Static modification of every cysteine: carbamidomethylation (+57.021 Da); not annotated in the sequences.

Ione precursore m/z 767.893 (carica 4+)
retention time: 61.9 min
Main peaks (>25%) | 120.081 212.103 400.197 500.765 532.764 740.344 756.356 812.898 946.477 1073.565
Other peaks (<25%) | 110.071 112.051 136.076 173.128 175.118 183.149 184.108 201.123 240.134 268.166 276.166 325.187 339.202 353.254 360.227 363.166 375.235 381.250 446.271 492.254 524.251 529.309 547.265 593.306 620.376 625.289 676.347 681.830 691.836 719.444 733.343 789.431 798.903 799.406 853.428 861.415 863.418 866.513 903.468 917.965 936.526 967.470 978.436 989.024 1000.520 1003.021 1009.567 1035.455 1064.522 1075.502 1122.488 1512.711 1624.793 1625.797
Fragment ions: Imm-H (110.071); Imm-F (120.081); Imm-Y (136.076); int VT-CO (173.128); y1 (175.118); int PN-CO (184.108); int VT (201.123); int PN (212.103); int PIG (268.166); y2 (276.166); int LPN (325.187); y3 (375.235); int LPIG (381.250); b3 (400.197); y4 (446.271); y9-CH4SO^2 (500.765); y9-NH3^2 (524.251); y5-CH4SO (529.309); y9^2 (532.764); b4 (547.265); y5 (593.306); y6-CH4SO (676.347); b11^2 (691.836); b5 (733.343); y6 (740.344); b12^2 (756.356); y7-CH4SO (789.431); b13^2 (812.898); y7 (853.428); y16-H2O^2 (903.468); b15^2 (917.965); b16^2 (946.477); y8 (967.470); y18-NH3^2 (989.024); y9-CH4SO (1000.520); b17^2 (1003.021); y9 (1064.522); b8 (1075.502); b13 (1624.793); b13+i (1625.797)
Proposed sequence: VYHFWQVDLGHELPIGLPNIM(ox)M(ox)AVTR
Assignment confidence: 99%
Close rivals: nothing close
PTMs: oxidation on M21 and oxidation on M22 | Elemental formula: C141H214N36O37S2 | Calculated monoisotopic mass: 3067.5412 Da | Bonds covered: 18 of 25 | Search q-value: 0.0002 | Neutral mass: 3067.543 Da

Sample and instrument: Recorded for this sample: organism: Brassica napus; material: rapeseed protein isolate; extract: alkaline extraction, acid precipitation, soluble at pH 7.2, ultrafiltration 3 kDa. The enzyme used for digestion was trypsin. Spectra were recorded on Orbitrap Exploris 480 using HCD fragmentation.